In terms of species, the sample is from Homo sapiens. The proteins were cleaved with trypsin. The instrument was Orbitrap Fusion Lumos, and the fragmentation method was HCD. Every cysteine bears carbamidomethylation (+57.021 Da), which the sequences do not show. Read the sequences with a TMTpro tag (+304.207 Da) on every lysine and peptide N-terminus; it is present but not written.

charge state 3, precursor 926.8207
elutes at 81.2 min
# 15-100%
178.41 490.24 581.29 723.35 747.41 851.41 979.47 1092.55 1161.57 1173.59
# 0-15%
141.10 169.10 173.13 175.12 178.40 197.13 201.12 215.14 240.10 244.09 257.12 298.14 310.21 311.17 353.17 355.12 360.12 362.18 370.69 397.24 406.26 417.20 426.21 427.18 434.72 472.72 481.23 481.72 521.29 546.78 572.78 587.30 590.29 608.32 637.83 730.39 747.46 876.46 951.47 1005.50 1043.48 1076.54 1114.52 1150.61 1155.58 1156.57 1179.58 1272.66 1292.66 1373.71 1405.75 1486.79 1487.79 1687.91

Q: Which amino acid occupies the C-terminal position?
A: Residue: arginine (R).

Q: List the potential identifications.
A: TDSDQQISILTVPAEEPGTFAVR (prob. 99%)

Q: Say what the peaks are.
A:
141.10 → PA-CO internal
169.10 → PA internal
173.13 → IS-CO internal
175.12 → y1
197.13 → VP internal
201.12 → IS internal
215.14 → LT internal
244.09 → DQ internal
257.12 → QQ internal
298.14 → PAE internal
406.26 → b1
427.18 → PAEE internal
521.29 → b2
587.30 → y11++
608.32 → b3
723.35 → b4
730.39 → y7-NH3
747.41 → y7
851.41 → b5
876.46 → y8
951.47 → a6
979.47 → b6
1005.50 → y9
1076.54 → y10
1092.55 → b7
1155.58 → y11-H2O
1156.57 → y11-NH3
1161.57 → b8-H2O
1173.59 → y11
1179.58 → b8
1272.66 → y12
1292.66 → b9
1373.71 → y13
1405.75 → b10
1486.79 → y14
1487.79 → y14 isotope

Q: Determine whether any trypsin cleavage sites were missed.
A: The peptide contains none.

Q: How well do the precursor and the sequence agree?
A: Using the theoretical m/z of 926.8209, one obtains an error of -0.2 ppm.